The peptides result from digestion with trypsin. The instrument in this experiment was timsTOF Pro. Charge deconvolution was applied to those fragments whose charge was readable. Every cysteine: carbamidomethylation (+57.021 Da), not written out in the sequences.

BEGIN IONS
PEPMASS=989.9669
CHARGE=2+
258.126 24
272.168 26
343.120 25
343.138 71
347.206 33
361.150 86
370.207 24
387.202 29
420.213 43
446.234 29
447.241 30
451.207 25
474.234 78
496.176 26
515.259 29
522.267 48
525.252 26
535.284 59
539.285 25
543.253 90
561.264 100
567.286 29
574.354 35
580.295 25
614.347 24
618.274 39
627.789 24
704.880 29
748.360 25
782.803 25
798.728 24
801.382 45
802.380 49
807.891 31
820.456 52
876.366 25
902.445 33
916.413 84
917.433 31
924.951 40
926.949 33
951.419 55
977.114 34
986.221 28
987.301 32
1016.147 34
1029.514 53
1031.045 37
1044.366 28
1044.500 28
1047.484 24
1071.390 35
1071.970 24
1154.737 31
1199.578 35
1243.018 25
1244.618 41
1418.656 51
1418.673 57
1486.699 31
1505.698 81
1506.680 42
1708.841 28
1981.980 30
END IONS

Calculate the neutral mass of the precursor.
1977.919 Da, the result of (m/z minus 1.00728) times 2.

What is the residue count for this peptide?
It contains 17 residues.

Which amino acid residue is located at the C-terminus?
R = arginine.

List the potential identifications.
SSWLSPEYLDAYFSASR
Est. probability: 99%

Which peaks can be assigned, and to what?
343.138 = b3-H2O, 361.150 = b3, 387.202 = internal SWL, 420.213 = y4, 474.234 = b4, 515.259 = y9^2+, 543.253 = b5-H2O, 561.264 = b5, 567.286 = y5, 618.274 = internal PEYLD, 801.382 = y7, 916.413 = y8, 1029.514 = y9, 1418.656 = y12, 1505.698 = y13

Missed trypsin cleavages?
None.

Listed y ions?
y4, y5, y7, y8, y9, y12 and y13.

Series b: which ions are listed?
b3, b4 and b5.